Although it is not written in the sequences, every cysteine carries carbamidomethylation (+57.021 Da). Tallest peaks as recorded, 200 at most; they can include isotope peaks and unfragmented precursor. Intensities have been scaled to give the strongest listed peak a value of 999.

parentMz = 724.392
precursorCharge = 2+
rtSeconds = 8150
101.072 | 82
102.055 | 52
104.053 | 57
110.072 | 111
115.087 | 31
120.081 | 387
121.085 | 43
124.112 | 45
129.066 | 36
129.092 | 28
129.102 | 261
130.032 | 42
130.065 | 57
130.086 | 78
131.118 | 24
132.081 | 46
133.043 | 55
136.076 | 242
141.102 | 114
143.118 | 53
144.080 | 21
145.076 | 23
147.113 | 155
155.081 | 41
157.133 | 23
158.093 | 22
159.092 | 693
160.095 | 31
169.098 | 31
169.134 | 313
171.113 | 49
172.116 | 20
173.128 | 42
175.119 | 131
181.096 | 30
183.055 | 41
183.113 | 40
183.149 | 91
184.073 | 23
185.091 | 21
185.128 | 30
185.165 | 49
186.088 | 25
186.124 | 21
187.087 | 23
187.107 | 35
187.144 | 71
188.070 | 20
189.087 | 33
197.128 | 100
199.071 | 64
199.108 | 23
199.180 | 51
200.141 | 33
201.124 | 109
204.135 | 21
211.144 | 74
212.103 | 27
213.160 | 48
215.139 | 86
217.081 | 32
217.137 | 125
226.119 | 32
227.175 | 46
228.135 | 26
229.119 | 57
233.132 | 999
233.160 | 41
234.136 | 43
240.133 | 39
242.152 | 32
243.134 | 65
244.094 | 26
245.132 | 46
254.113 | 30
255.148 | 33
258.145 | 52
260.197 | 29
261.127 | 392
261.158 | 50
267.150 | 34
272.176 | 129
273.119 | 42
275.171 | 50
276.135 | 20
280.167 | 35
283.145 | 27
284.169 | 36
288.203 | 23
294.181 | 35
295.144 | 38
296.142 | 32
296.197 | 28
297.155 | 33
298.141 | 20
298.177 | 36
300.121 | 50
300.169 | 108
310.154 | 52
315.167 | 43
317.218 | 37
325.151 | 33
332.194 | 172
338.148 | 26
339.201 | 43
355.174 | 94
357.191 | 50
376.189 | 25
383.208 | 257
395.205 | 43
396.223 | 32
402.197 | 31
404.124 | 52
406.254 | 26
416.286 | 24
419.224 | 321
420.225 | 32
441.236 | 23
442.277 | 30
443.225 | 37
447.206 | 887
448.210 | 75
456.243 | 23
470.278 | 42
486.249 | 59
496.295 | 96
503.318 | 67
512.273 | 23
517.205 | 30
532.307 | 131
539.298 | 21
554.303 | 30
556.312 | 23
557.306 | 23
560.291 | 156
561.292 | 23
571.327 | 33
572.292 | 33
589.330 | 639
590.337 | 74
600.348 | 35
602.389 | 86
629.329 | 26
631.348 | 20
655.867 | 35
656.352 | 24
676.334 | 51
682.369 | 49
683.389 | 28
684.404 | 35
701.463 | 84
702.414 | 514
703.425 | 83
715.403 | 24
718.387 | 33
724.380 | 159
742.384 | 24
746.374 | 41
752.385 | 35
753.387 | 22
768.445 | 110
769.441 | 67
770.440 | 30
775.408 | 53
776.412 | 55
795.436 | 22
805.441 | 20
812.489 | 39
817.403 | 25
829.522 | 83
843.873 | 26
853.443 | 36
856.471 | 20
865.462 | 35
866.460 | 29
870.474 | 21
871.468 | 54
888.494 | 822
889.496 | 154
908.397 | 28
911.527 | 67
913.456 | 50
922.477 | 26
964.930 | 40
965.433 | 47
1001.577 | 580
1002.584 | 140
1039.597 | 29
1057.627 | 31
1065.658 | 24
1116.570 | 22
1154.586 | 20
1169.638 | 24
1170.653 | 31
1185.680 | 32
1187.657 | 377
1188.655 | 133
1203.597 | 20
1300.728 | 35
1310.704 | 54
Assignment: M[Oxidation]LWLWLGLSGQK
ID confidence: confident, 99%
Theoretical neutral mass: 1446.7693 Da | Intensity explained: 58% | Bond coverage: 10 of 11 | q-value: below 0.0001
Fragment annotation: Imm-Q = 101.072, Imm-M = 104.053, y1-H2O = 129.102, y1-NH3 = 130.086, int(LG-CO) = 143.118, y1 = 147.113, int(GQ-CO) = 158.093, Imm-W = 159.092, Imm-W M+1 = 160.095, int(LG) = 171.113, int(LS-CO) = 173.128, int(LS-H2O) = 183.113, int(GQ) = 186.088, b2-CH4SO = 197.128, int(LS) = 201.124, a2 = 233.132, a2 M+1 = 234.136, y2-NH3 = 258.145, b2 = 261.127, int(LW-CO) = 272.176, int(SGQ) = 273.119, y2 = 275.171, int(LW) = 300.169, y3-NH3 = 315.167, y3 = 332.194, int(WLG) = 357.191, b3-CH4SO = 383.208, y4-NH3 = 402.197, y4 = 419.224, y4 M+1 = 420.225, b3 = 447.206, b3 M+1 = 448.210, int(LWLG) = 470.278, int(WLW) = 486.249, b4-CH4SO = 496.295, y5 = 532.307, b4 = 560.291, b4 M+1 = 561.292, y6 = 589.330, y6 M+1 = 590.337, b5-CH4SO = 682.369, y7-H2O = 684.404, y7 = 702.414, b5 = 746.374, y8-NH3 = 871.468, y8 = 888.494, y8 M+1 = 889.496, y9 = 1001.577, y9 M+1 = 1002.584, y10-H2O = 1169.638, y10 = 1187.657, y10 M+1 = 1188.655
Another precursor seems to contribute: DTTPLSVLCGADIQVVSVGIK, charge 3, m/z 724.73; its peaks: b2 = 217.081, y2 = 260.197, y3 = 317.218, y4 = 416.286, y5 = 503.318, y6 = 602.389, y10 = 1057.627, y12 = 1185.680

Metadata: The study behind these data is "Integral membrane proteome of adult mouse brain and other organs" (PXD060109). Sampled organism(s): Mus musculus. The sample: genotype: wild type; material: intestine; extract: integral membrane fraction (carbonate-extracted); time: adult. Enzyme: trypsin.